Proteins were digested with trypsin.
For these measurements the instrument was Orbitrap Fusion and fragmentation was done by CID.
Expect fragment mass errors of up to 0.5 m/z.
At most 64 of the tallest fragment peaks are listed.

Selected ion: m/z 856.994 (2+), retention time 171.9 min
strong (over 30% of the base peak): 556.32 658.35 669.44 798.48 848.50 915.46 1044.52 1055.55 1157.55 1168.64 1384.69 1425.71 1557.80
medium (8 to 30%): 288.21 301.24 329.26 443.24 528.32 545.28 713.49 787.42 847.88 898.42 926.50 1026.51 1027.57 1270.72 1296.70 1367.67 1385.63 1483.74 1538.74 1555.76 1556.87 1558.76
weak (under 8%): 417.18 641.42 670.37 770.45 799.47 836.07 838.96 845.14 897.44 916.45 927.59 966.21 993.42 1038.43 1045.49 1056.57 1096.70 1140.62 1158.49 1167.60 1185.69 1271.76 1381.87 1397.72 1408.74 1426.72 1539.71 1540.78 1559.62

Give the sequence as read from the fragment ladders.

Precursor m/z 856.994 at 2+ works out to 1711.973 Da neutral mass.

y series, read from the C-terminus, starting from water plus a proton (19.018):
y2 288.21: +269.19 = a gap, perhaps L/I + R
y3 417.18: +128.97 = E
y4 545.28: +128.10 = Q
y5 658.35: +113.07 = L/I
y6 787.42: +129.07 = E
y7 915.46: +128.04 = Q
y8 1044.52: +129.06 = E
y9 1157.55: +113.03 = L/I
y10 1270.72: +113.17 = L/I
y11 1384.69: +113.97 = N
Subtract the last y ion from the whole peptide (MH+): 328.29 = V with the terminal +229.16

The b-ion series, read from the N-terminus, with a start of 1.007 (one proton):
b1 329.26: +328.25 = V with the terminal +229.16
b2 443.24: +113.98 = N
b3 556.32: +113.08 = L/I
b4 669.44: +113.12 = L/I
b5 798.48: +129.04 = E
b6 926.50: +128.02 = Q
b7 1055.55: +129.05 = E
b8 1168.64: +113.09 = L/I
b9 1296.70: +128.06 = Q
b10 1425.71: +129.01 = E
b11 1538.74: +113.03 = L/I
From the final b ion to the full peptide (MH+, water subtracted): 156.23 = R

[TMT6plex]-VNLLEQELQELR, calculated mass 1711.967 Da, is the peptide that was matched. Telling L from I takes more than these masses.

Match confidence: confident
Fragment matches:
m/z 288.21: y2
m/z 301.24: a1
m/z 329.26: b1
m/z 417.18: y3
m/z 443.24: b2
m/z 528.32: a3
m/z 545.28: y4
m/z 556.32: b3
m/z 658.35: y5
m/z 669.44: b4
m/z 670.37: b4 iso1
m/z 787.42: y6
m/z 798.48: b5
m/z 799.47: b5 iso1
m/z 847.88: p-H2O++
m/z 897.44: y7-H2O
m/z 898.42: y7-NH3
m/z 915.46: y7
m/z 916.45: y7 iso1
m/z 926.50: b6
m/z 927.59: b6 iso1
m/z 1026.51: y8-H2O
m/z 1038.43: b7-NH3
m/z 1044.52: y8
m/z 1045.49: y8 iso1
m/z 1055.55: b7
m/z 1056.57: b7 iso1
m/z 1157.55: y9
m/z 1158.49: y9 iso1
m/z 1168.64: b8
m/z 1270.72: y10
m/z 1271.76: y10 iso1
m/z 1296.70: b9
m/z 1367.67: y11-NH3
m/z 1384.69: y11
m/z 1385.63: y11 iso1
m/z 1397.72: a10
m/z 1408.74: b10-NH3
m/z 1425.71: b10
m/z 1426.72: b10 iso1
m/z 1538.74: b11
m/z 1539.71: b11 iso1